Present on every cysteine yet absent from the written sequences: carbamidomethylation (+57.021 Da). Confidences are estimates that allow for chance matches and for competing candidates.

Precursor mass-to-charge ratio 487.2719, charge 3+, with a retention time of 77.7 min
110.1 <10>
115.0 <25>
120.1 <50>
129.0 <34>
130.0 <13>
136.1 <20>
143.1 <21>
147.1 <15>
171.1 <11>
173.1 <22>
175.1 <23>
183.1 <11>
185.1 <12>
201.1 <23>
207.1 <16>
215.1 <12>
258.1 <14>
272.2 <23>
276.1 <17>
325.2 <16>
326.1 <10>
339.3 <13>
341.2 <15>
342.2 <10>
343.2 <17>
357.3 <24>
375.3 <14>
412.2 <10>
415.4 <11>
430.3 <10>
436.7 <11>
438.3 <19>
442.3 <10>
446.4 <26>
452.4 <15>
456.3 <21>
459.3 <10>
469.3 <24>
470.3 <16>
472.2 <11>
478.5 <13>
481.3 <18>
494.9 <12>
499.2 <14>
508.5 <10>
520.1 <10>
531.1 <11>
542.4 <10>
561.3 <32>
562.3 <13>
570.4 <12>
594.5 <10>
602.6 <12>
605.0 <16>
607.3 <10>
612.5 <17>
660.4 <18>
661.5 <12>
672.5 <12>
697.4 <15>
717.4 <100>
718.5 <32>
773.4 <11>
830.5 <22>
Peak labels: 147.1 y1; 276.1 y2; 375.3 y3; 446.4 y4; 561.3 y5; 660.4 y6; 717.4 y7; 830.5 y8; 143.1 b2; 343.2 b4; 430.3 b5; 129.0 y1-H2O; 258.1 y2-H2O; 357.3 y3-H2O; 325.2 b4-H2O; 412.2 b5-H2O; 562.3 y5 M+1; 718.5 y7 M+1
Peptide matches:
#1 AASLSSLLGVDAVEK | 99%
Modified residues: none | Chemical formula: C63H110N16O23 | Monoisotopic mass: 1458.7930 Da | Share of listed intensity explained: 39% | Cleavages seen: 11 of 14 | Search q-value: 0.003 | Source protein: MAG1 (MAG1, S8F4K6) | Neutral mass: 1458.794 Da | Stretches of unproven order: S3-L4, S6-L7

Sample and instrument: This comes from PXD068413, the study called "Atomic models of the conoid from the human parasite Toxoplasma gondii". Sample organism: Toxoplasma gondii. Digested with trypsin. The measurements were made on Orbitrap Eclipse. Fragment masses are of low resolution, good to about 0.5 m/z.